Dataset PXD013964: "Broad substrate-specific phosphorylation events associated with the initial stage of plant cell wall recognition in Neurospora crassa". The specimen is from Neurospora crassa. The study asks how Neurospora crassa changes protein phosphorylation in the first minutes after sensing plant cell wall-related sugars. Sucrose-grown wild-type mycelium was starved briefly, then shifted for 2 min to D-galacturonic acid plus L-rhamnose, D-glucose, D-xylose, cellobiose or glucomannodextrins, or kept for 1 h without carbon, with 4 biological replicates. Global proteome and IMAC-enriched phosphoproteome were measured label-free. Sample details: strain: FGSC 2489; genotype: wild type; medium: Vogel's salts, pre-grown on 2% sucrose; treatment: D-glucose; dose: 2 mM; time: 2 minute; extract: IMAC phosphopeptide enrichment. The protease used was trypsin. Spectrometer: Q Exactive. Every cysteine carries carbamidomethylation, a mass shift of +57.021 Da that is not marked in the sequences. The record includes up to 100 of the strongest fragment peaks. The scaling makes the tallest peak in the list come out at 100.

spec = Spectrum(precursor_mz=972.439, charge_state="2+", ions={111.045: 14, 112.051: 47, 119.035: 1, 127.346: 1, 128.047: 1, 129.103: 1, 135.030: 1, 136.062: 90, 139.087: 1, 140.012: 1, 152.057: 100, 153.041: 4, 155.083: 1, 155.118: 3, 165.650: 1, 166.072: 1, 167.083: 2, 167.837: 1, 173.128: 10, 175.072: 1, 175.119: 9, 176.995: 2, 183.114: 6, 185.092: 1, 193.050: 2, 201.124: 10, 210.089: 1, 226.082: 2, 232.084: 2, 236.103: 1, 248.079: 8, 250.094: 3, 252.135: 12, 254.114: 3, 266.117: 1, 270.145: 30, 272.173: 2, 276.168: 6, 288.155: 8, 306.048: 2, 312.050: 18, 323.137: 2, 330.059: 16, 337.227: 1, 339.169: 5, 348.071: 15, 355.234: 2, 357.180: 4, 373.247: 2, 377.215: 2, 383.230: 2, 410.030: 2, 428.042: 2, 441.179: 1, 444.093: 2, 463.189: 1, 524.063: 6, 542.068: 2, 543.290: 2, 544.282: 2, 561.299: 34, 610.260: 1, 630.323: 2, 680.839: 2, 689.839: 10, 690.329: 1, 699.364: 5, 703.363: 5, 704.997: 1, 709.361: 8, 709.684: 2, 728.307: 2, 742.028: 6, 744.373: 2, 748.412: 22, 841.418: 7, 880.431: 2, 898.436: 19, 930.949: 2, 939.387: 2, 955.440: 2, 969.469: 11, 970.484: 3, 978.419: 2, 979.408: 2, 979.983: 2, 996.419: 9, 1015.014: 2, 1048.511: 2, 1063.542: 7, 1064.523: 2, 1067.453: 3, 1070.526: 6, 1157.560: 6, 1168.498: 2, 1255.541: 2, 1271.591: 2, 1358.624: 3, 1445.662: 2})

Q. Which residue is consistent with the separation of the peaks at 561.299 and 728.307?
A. Gap of 167.008 observed, consistent with residue mass 166.998 for serine (S) with phosphorylation.

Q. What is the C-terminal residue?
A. The residue is arginine (R).

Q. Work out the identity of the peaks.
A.
y1 +R: 175.119
y2 +T: 276.168
y3 +T: 377.215
y5 +PS: 561.299
y6 +S[+79.9663]: 728.307
y8 +PN: 939.387
y9 +G: 996.419
y10 +A: 1067.453
y11 +T: 1168.498
y12 +S: 1255.541
b2 +IS: 201.124
b3 +S: 288.155
y5-H2O: 543.290
y5-NH3: 544.282
y6-H3PO4: 630.323
y7-H3PO4: 744.373
y8-H3PO4: 841.418
y9-H3PO4: 898.436
y9-H2O: 978.419
y10-H3PO4: 969.469
y11-H3PO4: 1070.526
y12-H3PO4: 1157.560
y13-H3PO4: 1271.591
y14-H3PO4: 1358.624
y15-H3PO4: 1445.662
b2-H2O: 183.114
b3-H2O: 270.145
b4-H2O: 383.230
a2: 173.128

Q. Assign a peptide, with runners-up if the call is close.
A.
1. ISSISSNSTAGPNS[+79.9663]PSTTR (99%)

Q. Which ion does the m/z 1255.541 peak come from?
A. That peak, m/z 1255.541, is y12: the last 12 residues (STAGPNSPSTTR), charge 1+.

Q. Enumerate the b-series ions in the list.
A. b2 and b3.

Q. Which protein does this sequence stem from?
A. Ubiquitin carboxyl-terminal hydrolase 19 (NCU00398, U9W3G1), residues 559 to 577.

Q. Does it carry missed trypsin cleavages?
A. It has none.